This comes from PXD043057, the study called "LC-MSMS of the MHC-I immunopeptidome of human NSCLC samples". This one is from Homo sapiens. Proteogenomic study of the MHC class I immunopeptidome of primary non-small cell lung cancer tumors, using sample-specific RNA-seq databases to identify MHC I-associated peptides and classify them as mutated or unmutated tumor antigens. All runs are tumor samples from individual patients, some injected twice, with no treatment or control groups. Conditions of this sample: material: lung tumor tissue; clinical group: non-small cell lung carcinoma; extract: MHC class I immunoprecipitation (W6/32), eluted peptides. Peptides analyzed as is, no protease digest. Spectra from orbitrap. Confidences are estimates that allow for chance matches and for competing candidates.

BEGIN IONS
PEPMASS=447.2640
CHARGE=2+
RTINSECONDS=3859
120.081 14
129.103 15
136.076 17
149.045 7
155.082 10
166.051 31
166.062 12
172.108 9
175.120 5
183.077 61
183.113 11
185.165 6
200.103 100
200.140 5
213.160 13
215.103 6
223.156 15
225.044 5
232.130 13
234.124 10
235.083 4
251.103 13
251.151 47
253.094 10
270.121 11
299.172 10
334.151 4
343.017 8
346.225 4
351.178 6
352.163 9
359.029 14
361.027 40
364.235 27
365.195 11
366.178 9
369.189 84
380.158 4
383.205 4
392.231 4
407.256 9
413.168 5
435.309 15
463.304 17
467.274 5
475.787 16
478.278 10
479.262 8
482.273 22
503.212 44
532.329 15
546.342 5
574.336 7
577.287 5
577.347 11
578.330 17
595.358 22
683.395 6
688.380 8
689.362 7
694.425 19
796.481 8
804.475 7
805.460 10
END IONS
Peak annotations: a2 = 172.108; b2-17 = 183.077; b2 = 200.103; y2-17 = 215.103; y2 = 232.130; b3 = 299.172; y3-18 = 351.178; y3-17 = 352.163; internal-LLH = 364.235; internal-LHN = 365.195; y3 = 369.189; internal-VLLH = 463.304; internal-LLHN = 478.278; y4 = 482.273; y5-17 = 578.330; y5 = 595.358; y6 = 694.425; y7-17 = 805.460
Assignment: AQVLLHNV
Probability correct: 99%
Elemental formula: C40H68N12O11; Matched intensity: 46%; Backbone bonds with an ion: 5 of 7; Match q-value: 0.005; Source protein: Nesprin-3 (SYNE3, Q6ZMZ3); Protein positions: 156-163; Protein's organism: Homo sapiens; Observed mass: 892.513 Da; Order not fixed by the main ion series: A1-Q2, N7-V8